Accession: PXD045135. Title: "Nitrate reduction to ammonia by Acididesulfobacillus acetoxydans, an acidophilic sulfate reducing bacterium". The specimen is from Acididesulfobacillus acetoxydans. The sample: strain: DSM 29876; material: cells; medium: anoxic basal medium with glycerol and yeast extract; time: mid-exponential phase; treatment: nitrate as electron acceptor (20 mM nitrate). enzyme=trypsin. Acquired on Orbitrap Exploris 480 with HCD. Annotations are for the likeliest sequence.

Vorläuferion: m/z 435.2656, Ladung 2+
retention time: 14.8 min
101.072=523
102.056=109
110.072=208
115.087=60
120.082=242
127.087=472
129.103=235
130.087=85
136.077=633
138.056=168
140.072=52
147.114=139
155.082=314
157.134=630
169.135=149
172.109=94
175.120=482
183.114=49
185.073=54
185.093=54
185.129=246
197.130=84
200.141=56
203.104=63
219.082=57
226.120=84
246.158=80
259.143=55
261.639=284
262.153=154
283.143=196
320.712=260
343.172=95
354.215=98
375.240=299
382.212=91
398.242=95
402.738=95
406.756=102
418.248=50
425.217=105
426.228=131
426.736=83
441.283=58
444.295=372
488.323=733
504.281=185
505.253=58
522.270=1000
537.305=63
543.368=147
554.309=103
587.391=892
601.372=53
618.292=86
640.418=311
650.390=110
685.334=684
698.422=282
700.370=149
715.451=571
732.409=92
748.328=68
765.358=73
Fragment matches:
y1: 175.12
y2: 262.15
y3: 375.24
y4: 488.32
y5: 587.39
y6: 715.45
y7²⁺: 406.76
b2: 155.08
b3: 283.14
b4: 382.21
y6-NH3: 698.42
y7-NH3²⁺: 398.24
a2: 127.09
a4: 354.22
imm Q: 101.07
What it could be:
- GPQVLLSR (99%)
Modified residues: none | Molecular formula: C38H68N12O11 | Precursor mass error: +4.1 ppm | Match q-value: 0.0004 | Protein's organism: Acididesulfobacillus acetoxydans | Order not fixed by the main ion series: none